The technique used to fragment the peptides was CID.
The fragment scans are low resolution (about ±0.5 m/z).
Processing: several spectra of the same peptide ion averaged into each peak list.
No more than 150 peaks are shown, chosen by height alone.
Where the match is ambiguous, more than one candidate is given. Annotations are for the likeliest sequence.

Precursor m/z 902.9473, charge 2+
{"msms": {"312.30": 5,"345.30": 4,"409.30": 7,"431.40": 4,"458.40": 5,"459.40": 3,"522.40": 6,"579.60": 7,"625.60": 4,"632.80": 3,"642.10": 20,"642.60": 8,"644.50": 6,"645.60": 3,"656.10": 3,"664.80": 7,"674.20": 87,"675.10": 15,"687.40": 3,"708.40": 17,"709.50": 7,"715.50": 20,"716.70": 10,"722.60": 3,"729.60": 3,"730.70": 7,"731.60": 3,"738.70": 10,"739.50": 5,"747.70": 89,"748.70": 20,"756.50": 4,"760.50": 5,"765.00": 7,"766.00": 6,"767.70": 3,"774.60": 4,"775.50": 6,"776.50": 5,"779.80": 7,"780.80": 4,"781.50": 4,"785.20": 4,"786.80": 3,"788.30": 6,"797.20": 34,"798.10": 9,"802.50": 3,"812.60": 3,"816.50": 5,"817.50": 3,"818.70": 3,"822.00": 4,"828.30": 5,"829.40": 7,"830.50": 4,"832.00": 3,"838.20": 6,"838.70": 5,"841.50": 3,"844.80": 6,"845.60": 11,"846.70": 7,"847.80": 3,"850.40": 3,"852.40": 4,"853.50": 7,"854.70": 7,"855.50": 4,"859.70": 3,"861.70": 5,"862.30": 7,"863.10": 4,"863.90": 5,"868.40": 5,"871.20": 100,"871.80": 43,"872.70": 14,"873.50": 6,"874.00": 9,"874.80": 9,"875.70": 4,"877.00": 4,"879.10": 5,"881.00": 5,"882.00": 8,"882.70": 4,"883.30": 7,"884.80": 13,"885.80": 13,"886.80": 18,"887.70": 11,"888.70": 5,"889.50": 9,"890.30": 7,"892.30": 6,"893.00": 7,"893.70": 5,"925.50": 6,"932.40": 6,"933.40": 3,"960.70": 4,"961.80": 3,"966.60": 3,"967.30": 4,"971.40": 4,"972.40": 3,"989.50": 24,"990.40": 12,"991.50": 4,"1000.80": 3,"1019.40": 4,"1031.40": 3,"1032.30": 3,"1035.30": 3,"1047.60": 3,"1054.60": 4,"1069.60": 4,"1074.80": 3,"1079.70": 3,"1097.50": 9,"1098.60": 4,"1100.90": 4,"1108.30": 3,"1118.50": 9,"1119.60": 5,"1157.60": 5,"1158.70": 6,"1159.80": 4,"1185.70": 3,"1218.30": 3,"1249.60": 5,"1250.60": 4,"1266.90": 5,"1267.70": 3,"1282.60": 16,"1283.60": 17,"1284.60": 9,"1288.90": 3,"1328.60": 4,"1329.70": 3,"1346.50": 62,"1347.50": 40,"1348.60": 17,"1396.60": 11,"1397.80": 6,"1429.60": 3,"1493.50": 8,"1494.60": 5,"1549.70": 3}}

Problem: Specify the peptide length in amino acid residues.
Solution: 15 residues long.

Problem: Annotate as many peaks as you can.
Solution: 409.30 = y3 +SM(ox)R, 522.40 = y4 +L, 708.40 = y5 +W, 845.60 = y6 +H, 989.50 = y8 +GS, 1118.50 = y9 +E, 1249.60 = y10 +M, 1346.50 = y11 +P, 674.20 = y11++, 747.70 = y12++ +F, 797.20 = y13++ +V, 312.30 = b3 +VLV, 687.40 = b6 +FPM, 816.50 = b7 +E, 1097.50 = b10 +GSH, 1283.60 = b11 +W, 642.60 = b11++, 1396.60 = b12 +L, 1328.60 = y11-H2O, 431.40 = a4, 709.50 = y5 M+1, 817.50 = b7 M+1, 846.70 = y6 M+1, 990.40 = y8 M+1, 1098.60 = b10 M+1, 1119.60 = y9 M+1, 1250.60 = y10 M+1, 1284.60 = b11 M+1, 1329.70 = y11-H2O M+1, 1347.50 = y11 M+1

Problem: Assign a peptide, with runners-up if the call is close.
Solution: VLVFPMEGSHWLSM(ox)R
Conf.: 0.99

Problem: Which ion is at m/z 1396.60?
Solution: Ion: b12. m/z: 1396.60. Corresponds to the first 12 residues (VLVFPMEGSHWL), charge 1+.

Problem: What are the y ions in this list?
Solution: y3, y4, y5, y6, y8, y9, y10, y11, y12 and y13.

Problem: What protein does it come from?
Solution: UDP-glucuronosyltransferase 1-2 (Ugt1a2, P20720), residues 30 to 44; number of other genes with the same peptide: 1.

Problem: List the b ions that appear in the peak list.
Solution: b3, b6, b7, b10, b11 and b12.